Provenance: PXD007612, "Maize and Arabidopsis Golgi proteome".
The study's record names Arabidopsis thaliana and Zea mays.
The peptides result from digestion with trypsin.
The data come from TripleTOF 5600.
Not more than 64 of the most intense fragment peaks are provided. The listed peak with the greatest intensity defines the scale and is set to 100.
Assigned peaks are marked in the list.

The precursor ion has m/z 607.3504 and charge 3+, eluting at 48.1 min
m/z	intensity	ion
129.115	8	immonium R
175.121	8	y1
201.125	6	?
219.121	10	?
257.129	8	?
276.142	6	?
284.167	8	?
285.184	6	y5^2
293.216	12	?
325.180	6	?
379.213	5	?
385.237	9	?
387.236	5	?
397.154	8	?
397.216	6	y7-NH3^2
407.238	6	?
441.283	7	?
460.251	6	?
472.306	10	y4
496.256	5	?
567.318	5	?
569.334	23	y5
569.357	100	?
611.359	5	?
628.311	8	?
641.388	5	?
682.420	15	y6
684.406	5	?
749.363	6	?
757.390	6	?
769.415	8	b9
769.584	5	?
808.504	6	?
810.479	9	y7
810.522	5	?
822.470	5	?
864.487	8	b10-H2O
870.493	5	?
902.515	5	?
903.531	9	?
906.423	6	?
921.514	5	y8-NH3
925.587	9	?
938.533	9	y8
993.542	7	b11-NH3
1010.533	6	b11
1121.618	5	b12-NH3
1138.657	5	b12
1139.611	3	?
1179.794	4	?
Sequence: GLLGQTAGALQQLPSPIR (highly likely, 90%)
Modifications: none
Precursor error: -1.2 ppm
Explained intensity: 31%
Cleavages seen: 7 of 17